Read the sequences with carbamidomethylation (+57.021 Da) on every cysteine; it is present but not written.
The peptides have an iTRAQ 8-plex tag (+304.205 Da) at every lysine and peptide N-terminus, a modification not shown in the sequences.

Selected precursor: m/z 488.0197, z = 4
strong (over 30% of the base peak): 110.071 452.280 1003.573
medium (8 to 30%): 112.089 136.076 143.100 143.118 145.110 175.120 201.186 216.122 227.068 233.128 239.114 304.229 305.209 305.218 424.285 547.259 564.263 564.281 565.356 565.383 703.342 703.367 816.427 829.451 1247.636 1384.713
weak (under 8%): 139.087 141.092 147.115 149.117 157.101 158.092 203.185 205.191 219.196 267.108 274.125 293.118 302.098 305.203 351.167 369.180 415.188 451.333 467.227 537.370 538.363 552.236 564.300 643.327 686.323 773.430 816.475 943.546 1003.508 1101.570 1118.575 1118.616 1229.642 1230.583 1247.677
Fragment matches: y1 +R (175.12) | y3 +YE (467.23) | y4 +P (564.28) | y8 (1003.57) | y9 +D (1118.58) | y10 +E (1247.64) | y11 +H (1384.71) | b1 +F (452.28) | b2 +I (565.36) | b6 (1003.51) | y1-NH3 (158.09) | y4-NH3 (547.26) | y4-NH3²⁺ (274.13) | y5-NH3 (703.34) | y6-NH3 (816.43) | y9-NH3 (1101.57) | y10-H2O (1229.64) | a1 (424.29) | a2 (537.37) | internal-HE-CO (239.11) | internal-HE (267.11) | internal-EDG (302.10) | H immonium (110.07) | Y immonium (136.08)
Peptide candidates:
1. FIHEDGIIRPYER (confidence 0.99)
Modifications: only the fixed ones
Calculated monoisotopic mass: 1948.0473 Da
Error: +1.2 ppm
Backbone bonds with an ion: 9 of 12
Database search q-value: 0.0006
Species: Felis catus
Precursor neutral mass: 1948.050 Da
Order not shown by the fragments: I7-R9, Y11-E12

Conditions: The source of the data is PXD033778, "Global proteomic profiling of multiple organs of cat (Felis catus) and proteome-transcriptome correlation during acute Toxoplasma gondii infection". The sample was taken from Felis catus. Sample details: time: 7 days post-infection. Proteins were proteolysed with trypsin. Data were collected on TripleTOF 5600.